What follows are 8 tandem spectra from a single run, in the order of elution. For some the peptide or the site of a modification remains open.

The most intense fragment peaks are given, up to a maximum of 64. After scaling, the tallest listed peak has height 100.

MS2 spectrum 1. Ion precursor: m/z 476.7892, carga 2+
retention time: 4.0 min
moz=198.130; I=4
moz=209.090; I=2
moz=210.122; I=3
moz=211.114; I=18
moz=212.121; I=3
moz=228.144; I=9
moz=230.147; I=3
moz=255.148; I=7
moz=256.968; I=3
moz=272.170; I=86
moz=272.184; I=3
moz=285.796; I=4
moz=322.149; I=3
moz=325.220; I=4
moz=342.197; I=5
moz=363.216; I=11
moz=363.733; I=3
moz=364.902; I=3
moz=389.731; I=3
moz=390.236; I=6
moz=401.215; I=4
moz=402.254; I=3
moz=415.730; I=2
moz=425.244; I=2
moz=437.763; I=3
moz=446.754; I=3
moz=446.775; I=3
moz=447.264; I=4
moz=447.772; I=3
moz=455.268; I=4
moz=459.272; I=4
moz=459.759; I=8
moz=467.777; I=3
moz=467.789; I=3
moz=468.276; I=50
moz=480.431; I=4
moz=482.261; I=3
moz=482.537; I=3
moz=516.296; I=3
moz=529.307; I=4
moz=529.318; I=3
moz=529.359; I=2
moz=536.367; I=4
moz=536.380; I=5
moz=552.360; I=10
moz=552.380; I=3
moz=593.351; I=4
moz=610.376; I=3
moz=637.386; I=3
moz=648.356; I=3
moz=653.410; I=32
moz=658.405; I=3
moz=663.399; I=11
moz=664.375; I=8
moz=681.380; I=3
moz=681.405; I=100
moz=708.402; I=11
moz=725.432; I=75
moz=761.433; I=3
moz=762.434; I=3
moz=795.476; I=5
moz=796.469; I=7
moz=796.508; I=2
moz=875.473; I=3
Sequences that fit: {"ARPVKEPR": 0.98}
Labelled peaks: b2+ (228.144) | y2-NH3+ (255.148) | y2+ (272.170) | int PVK (325.220) | y6++ (363.216) | b7++ (389.731) | y3+ (401.215) | precursor-H2O++ (467.777) | precursor-NH3++ (468.276) | y4+ (529.307) | b5+ (552.360) | y5-H2O+ (610.376) | a6+ (653.410) | b6-H2O+ (663.399) | b6-NH3+ (664.375) | b6+ (681.405) | y6-NH3+ (708.402) | y6+ (725.432) | b7-NH3+ (761.433)

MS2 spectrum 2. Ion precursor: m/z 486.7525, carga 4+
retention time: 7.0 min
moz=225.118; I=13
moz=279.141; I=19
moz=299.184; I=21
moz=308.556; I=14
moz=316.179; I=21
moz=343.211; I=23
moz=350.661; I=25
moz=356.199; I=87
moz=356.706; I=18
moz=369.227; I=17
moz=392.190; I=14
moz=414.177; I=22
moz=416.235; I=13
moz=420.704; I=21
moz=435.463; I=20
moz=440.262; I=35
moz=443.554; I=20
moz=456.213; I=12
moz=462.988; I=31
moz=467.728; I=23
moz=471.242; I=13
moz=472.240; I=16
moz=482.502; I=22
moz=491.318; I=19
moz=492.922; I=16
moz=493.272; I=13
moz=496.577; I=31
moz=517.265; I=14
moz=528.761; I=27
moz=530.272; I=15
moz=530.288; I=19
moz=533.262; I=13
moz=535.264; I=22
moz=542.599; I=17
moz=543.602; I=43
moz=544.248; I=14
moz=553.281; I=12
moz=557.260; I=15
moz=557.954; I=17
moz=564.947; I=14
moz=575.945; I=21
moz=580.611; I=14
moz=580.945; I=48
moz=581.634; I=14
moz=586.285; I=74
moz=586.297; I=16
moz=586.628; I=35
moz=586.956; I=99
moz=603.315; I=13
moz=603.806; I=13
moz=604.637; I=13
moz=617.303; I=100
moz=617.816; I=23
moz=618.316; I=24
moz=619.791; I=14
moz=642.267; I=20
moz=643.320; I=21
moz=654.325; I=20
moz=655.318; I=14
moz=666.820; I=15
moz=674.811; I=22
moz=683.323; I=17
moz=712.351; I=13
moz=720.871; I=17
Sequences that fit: {"GLQYRGRGSEEDRAPRP": 0.90}
Labelled peaks: y6++ (356.199) | y3+ (369.227) | b7++ (416.235) | y4+ (440.262) | precursor-NH3++++ (482.502) | y9++ (528.761) | y10++ (557.260) | b11++ (617.303) | y12-NH3++ (655.318) | b12++ (674.811)

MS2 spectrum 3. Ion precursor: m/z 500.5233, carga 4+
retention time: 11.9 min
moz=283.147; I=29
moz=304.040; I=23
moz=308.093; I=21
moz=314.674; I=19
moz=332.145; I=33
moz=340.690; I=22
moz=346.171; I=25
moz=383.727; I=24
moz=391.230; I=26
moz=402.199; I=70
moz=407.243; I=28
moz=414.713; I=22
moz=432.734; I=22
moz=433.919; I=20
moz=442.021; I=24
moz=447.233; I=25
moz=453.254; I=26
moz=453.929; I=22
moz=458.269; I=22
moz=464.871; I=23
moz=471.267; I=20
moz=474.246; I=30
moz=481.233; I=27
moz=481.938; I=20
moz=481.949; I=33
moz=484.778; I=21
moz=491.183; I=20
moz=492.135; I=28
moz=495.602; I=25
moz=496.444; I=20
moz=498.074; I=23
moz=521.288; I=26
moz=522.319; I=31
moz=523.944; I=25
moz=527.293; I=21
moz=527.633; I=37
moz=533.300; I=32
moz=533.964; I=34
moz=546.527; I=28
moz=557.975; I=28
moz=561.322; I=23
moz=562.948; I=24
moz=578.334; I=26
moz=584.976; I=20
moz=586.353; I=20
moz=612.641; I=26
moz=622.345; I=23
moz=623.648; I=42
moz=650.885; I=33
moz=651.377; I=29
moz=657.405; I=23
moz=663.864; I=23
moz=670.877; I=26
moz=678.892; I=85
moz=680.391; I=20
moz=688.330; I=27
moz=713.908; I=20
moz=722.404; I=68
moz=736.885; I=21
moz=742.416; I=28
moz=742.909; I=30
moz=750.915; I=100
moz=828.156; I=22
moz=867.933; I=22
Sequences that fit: {"GDKTPGSGGANLKGDRSRLL": 0.90}
Labelled peaks: y10+++ (391.230) | b4+ (402.199) | y12+++ (433.919) | b5-H2O+ (481.233) | y14+++ (481.938) | y16+++ (533.300) | y10++ (586.353) | y13++ (678.892) | y14++ (722.404) | y6-NH3+ (742.416) | y15++ (750.915)

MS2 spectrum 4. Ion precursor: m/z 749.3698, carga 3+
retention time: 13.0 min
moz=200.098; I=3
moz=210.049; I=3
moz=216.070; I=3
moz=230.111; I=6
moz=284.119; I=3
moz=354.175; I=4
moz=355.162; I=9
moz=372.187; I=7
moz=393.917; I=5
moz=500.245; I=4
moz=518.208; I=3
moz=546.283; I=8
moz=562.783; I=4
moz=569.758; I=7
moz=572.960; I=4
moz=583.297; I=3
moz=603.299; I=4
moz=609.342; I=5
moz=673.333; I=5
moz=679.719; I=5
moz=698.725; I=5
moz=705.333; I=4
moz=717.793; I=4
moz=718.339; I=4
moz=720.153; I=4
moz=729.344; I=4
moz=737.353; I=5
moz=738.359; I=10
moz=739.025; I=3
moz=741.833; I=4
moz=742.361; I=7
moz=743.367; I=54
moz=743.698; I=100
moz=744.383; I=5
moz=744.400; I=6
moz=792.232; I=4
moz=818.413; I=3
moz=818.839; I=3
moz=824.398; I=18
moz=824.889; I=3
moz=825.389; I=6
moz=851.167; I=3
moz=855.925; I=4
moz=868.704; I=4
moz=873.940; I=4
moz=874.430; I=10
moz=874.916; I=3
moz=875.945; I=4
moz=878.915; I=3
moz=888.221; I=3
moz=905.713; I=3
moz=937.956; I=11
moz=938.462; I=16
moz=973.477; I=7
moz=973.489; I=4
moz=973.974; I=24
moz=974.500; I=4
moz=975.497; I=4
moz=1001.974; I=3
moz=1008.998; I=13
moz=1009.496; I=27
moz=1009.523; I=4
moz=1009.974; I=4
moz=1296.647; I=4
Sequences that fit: {"QTAAQVGRPQAPMGSYQRHY": 0.90}
Labelled peaks: b2+ (230.111) | b4-H2O+ (354.175) | b4-NH3+ (355.162) | b4+ (372.187) | b5+ (500.245) | b11-NH3++ (546.283) | y9++ (569.758) | y4+ (603.299) | precursor-H2O+++ (743.367) | precursor-NH3+++ (743.698) | y14++ (824.398) | y16++ (937.956) | y16++ iso1 (938.462) | y17++ (973.477) | y18++ (1008.998) | y18++ iso1 (1009.496)

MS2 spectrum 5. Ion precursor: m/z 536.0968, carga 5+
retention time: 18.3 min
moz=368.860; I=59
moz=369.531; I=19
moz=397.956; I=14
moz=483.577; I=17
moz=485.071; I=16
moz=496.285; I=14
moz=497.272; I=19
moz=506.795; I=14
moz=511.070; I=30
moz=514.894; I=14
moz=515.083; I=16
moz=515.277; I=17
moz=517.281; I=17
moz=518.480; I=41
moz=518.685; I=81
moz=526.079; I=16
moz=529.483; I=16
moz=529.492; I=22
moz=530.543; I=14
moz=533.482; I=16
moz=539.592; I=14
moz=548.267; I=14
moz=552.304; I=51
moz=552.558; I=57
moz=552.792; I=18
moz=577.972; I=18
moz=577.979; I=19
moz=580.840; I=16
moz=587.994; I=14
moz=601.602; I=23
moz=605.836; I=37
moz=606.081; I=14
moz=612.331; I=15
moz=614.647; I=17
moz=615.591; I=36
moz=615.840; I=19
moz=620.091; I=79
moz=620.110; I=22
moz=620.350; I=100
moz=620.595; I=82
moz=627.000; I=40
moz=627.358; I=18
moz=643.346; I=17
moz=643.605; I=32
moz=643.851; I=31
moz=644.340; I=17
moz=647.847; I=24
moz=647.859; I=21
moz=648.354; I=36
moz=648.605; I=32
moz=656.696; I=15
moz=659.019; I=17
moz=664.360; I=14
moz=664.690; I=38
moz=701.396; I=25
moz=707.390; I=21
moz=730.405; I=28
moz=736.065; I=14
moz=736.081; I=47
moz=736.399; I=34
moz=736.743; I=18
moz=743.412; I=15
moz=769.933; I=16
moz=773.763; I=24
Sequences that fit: none found

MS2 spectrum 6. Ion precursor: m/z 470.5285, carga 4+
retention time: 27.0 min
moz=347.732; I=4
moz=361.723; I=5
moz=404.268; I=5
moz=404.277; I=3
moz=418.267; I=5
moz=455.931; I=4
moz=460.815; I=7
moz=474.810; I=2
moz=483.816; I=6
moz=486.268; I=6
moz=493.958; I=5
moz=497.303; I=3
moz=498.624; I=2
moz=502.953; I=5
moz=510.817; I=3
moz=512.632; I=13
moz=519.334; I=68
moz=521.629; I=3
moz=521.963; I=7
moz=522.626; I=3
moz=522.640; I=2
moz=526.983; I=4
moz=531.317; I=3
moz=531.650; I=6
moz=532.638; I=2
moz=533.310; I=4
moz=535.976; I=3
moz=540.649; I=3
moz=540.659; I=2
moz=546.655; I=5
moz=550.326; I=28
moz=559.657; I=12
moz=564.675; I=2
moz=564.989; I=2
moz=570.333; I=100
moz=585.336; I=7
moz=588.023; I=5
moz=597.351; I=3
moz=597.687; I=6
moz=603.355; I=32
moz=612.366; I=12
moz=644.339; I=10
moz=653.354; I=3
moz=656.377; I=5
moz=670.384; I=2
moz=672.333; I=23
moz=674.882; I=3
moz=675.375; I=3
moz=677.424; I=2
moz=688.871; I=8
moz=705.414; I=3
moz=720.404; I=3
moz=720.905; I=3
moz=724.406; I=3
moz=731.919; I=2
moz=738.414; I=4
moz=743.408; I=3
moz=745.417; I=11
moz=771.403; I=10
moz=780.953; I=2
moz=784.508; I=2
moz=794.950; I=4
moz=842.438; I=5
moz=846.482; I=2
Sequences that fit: {"AVLRTDGEPRARLGALLA": 0.99}
Labelled peaks: int LRTD (486.268) | y10-NH3++ (510.817) | y10++ (519.334) | b15+++ (521.963) | y15+++ (532.638) | b16+++ (559.657) | y16+++ (570.333) | b17+++ (597.351) | b17+++ iso1 (597.687) | y17+++ (603.355) | y12++ (612.366) | b12-NH3++ (653.354) | b6+ (656.377) | y14++ (720.404) | y14++ iso1 (720.905) | b14-NH3++ (738.414) | y8+ (784.508) | b8+ (842.438) | y16-NH3++ (846.482)

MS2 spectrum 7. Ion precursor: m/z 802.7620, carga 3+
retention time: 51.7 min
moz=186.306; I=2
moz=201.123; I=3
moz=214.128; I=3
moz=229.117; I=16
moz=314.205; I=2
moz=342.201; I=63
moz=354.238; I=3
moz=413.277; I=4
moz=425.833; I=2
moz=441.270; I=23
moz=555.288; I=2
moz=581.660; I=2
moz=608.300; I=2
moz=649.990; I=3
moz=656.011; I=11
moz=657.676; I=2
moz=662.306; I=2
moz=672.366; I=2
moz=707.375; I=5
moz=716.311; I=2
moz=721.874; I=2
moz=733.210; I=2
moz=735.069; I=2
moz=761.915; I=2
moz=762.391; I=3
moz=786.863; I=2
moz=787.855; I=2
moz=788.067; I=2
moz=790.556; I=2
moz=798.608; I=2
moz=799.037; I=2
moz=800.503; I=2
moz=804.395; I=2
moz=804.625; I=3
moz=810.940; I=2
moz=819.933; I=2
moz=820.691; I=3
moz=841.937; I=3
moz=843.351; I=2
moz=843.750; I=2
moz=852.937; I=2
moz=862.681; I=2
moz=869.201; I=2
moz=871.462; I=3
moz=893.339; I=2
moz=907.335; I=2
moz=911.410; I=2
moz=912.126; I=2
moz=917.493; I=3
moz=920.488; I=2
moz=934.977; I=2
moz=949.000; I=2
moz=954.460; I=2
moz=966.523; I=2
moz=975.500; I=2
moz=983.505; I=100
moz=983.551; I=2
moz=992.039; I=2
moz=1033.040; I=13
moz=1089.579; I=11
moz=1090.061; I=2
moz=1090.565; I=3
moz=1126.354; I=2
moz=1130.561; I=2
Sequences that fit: {"DILVPETARFPAFELGFLQKD": 0.90}
Labelled peaks: a2+ (201.123) | b2+ (229.117) | a3+ (314.205) | b3+ (342.201) | a4+ (413.277) | b4+ (441.270) | int PETAR (555.288) | y6+ (707.375) | y14++ (819.933) | b15-NH3++ (841.937) | y16++ (934.977) | y17++ (983.505) | y18++ (1033.040) | y19++ (1089.579)

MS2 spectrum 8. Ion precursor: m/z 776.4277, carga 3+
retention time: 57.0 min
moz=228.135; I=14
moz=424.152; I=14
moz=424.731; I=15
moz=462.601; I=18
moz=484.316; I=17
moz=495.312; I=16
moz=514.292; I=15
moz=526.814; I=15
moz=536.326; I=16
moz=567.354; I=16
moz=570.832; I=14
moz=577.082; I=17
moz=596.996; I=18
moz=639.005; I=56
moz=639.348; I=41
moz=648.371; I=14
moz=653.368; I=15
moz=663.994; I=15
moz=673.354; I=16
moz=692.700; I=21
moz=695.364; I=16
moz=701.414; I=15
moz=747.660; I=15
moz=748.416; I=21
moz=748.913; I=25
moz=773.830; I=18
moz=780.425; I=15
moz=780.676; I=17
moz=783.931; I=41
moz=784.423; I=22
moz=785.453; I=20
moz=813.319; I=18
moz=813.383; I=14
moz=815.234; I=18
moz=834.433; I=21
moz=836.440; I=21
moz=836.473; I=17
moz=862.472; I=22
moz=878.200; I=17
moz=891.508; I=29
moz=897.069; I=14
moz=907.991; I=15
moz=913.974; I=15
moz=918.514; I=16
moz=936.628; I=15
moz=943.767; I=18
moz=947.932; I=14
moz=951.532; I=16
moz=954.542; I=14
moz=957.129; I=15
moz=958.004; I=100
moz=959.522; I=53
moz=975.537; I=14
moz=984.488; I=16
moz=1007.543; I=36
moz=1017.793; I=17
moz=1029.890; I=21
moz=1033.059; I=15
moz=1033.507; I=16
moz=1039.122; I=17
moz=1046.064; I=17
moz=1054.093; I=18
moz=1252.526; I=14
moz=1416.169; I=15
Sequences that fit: no reliable match

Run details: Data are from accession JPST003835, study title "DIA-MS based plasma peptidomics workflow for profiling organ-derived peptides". Material from Mus musculus was analysed. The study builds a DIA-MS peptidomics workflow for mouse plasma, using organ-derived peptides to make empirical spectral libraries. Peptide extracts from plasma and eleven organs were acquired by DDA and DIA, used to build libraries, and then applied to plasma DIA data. Sample conditions: material: cerebellum; extract: endogenous peptide extract. The analysis was done without digesting the sample with a protease. The mass spectrometer was timsTOF HT.